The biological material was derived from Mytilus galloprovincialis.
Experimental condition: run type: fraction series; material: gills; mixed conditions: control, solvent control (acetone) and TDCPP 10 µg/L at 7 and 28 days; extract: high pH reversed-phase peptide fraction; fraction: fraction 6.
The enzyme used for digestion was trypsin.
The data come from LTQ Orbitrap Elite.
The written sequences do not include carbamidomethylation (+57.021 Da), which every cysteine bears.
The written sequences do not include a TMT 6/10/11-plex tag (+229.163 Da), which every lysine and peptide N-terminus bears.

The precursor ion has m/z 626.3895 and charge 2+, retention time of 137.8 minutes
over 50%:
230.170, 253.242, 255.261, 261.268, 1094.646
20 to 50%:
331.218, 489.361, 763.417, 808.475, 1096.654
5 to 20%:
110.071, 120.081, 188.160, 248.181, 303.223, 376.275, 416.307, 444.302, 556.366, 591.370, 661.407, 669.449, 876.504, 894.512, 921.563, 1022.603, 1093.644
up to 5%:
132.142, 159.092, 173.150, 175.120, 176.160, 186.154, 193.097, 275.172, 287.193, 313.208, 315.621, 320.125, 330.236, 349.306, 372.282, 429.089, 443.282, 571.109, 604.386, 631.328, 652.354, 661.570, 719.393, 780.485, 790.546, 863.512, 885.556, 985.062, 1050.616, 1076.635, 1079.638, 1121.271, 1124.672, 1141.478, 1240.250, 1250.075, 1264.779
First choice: TIFGDLK
Confidence: very high
Not ruled out: none close
Modifications: only the fixed ones | Molecular formula: C53[13C]8H100N10[15N]2O15 | Monoisotopic mass: 1250.7640 Da | Matched intensity: 37% | Organism: Mytilus galloprovincialis | Precursor neutral mass: 1250.764 Da | Residues the ladder does not order: none
Assignments: 376.28 = y(1), 489.36 = y(2), 604.39 = y(3), 661.41 = y(4), 808.48 = y(5), 921.56 = y(6), 331.22 = b(1), 444.30 = b(2), 591.37 = b(3), 763.42 = b(5), 876.50 = b(6), 303.22 = a(1), 416.31 = a(2), 320.13 = int. FGD, 120.08 = imm(F), 230.17 = intact tag